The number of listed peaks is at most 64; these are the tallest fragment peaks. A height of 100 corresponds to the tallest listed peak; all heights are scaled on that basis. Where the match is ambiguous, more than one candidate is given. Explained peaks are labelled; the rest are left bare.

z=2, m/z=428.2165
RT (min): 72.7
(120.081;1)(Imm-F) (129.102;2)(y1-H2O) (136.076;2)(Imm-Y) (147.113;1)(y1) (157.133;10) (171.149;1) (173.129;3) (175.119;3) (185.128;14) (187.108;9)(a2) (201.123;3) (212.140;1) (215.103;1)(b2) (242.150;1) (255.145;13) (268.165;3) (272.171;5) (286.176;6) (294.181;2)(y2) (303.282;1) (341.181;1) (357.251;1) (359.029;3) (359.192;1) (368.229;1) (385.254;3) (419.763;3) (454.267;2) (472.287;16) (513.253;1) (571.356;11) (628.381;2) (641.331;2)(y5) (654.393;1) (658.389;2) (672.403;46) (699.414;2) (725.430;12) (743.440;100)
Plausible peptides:
- DVSPYFK (90%)
Chemical formula: C41H58N8O12
Precursor mass error: +1.2 ppm
Matched intensity: 7%
Bond coverage: 3 of 6
Precursor neutral mass: 854.418 Da
Order taken from the database: D1-V2, S3-Y5

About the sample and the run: Derived from Homo sapiens. Sample details: material: brain tissue; clinical group: idiopathic Parkinson's disease. The digestion used trypsin. The measurements used Q Exactive HF as the mass spectrometer and HCD for fragmentation.